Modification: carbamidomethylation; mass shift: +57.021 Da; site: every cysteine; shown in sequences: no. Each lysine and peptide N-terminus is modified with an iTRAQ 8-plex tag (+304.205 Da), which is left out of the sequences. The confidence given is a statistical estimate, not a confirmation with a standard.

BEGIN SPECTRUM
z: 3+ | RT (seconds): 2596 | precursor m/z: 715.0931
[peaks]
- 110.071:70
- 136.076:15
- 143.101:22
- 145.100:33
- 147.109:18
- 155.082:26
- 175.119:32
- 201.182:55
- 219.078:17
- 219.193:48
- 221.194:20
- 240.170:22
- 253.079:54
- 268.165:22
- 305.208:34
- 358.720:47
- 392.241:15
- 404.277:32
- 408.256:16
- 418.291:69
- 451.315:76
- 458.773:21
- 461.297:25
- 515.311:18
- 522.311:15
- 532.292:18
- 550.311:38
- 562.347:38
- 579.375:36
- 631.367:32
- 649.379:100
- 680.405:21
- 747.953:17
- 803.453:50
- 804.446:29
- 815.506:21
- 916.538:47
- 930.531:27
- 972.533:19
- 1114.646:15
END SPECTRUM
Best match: SASVPGILALDVHQK
Confidence: very strong
Elemental formula: C82[13C]14H163N25[15N]2O27
Monoisotopic mass: 2142.2622 Da
Precursor mass error: -2.2 ppm
Explained intensity: 53%
Bonds covered: 12 of 14
Protein: Pre-mRNA-processing factor 19 (C7M84_015333, A0A3R7SM43)
Residues: 214-228
Organism: Penaeus vannamei
Measured neutral mass: 2142.257 Da
Peak assignments: 110.071 is Imm-H; 155.082 is internal-PG; 268.165 is internal-PGI; 358.720 is y3^2; 392.241 is b1; 408.256 is y4^2; 451.315 is y1; 522.311 is y6^2; 550.311 is b3; 562.347 is y2-17; 579.375 is y2; 631.367 is b4-18; 649.379 is b4; 747.953 is y11^2; 803.453 is b6; 815.506 is y4; 916.538 is b7; 930.531 is y5; 1114.646 is y7

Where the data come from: Biological source: Penaeus vannamei. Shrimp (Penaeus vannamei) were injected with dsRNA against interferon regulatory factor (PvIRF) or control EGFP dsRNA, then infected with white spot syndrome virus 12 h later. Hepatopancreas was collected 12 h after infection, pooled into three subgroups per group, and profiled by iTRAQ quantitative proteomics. Recorded for this sample: material: hepatopancreas; treatment: white spot syndrome virus infection; time: 12 h post infection. Proteolysis: trypsin. MS used: Q Exactive HF.